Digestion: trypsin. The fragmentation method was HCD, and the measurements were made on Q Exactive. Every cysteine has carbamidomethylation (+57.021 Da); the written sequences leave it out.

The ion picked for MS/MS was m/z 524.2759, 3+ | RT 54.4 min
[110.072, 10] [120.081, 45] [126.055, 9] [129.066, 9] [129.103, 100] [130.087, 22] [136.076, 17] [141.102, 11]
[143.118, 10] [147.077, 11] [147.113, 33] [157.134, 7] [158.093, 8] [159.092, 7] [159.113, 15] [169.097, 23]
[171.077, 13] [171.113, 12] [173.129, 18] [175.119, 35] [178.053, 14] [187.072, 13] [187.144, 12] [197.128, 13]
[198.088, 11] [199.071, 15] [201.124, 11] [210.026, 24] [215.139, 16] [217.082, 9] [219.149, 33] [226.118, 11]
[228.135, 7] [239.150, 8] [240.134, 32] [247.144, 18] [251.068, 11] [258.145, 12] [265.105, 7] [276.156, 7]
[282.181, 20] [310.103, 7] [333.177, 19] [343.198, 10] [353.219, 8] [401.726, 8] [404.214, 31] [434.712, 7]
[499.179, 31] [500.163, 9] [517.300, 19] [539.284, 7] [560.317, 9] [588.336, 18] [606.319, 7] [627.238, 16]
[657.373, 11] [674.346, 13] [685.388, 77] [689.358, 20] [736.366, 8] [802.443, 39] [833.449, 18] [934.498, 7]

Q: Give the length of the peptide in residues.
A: The peptide is 15 residues long.

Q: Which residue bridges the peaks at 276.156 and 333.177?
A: The gap comes to 57.021. The residue that fits is glycine (G), residue mass 57.021.

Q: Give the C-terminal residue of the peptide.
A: The residue is lysine (K).

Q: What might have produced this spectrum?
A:
* QSEGDQKIPALAGEK	99%

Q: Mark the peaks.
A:
y1-H2O 129.103
y1-NH3 130.087
y1 147.113
b2-H2O 198.088
b2-NH3 199.071
y2-H2O 258.145
y2 276.156
int. IPA 282.181
y3 333.177
y7++ 343.198
int. PALA 353.219
y4 404.214
b8-H2O++ 434.712
b5-H2O 499.179
b5-NH3 500.163
y5 517.300
int. PALAGE 539.284
y6 588.336
b6-H2O 627.238
y7 685.388

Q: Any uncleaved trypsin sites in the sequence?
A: Yes: after K7 (1 in all).